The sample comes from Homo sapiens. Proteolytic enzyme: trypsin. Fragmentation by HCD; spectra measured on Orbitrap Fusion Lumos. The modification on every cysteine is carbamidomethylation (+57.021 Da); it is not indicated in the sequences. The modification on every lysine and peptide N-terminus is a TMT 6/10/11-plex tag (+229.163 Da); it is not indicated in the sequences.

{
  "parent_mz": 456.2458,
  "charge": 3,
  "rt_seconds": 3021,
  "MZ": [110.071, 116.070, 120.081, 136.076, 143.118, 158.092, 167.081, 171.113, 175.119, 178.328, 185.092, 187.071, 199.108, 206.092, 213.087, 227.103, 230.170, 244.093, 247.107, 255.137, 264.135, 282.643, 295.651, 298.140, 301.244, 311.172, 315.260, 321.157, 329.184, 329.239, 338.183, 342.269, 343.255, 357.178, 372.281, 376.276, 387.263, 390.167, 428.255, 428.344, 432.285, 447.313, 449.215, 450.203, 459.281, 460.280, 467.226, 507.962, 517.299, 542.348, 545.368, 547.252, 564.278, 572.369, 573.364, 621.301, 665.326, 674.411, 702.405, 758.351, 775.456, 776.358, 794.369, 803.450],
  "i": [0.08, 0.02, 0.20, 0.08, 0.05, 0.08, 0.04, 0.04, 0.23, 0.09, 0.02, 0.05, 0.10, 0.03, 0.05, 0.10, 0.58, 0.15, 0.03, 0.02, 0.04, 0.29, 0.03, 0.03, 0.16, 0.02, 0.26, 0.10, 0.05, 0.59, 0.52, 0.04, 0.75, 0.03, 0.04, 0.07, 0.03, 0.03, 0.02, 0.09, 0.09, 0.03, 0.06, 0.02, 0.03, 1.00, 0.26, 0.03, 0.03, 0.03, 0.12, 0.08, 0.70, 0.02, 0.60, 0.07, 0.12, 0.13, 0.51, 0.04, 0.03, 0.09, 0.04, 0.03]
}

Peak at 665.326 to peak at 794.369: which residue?
The peaks are 129.043 apart, matching glutamate (E) with residue mass 129.043.

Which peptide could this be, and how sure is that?
VMLETPEYR
Confidence: very high, 99%
Lower-ranked matches: n/a

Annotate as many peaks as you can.
y1 (175.119), y2 (338.183), y3 (467.226), y4 (564.278), y4(2+) (282.643), y5 (665.326), y6 (794.369), b1 (329.239), b2 (460.280), b3 (573.364), b4 (702.405), b5 (803.450), y1-17 (158.092), y2-17 (321.157), y3-18 (449.215), y3-17 (450.203), y4-17 (547.252), y6-18 (776.358), a1 (301.244), a2 (432.285), a3 (545.368), a4 (674.411), a5 (775.456), TP-28 internal (171.113), TP internal (199.108), PE internal (227.103), PEY internal (390.167), imm Y (136.076), whole tag (230.170)

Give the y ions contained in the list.
y1, y2, y3, y4, y5 and y6.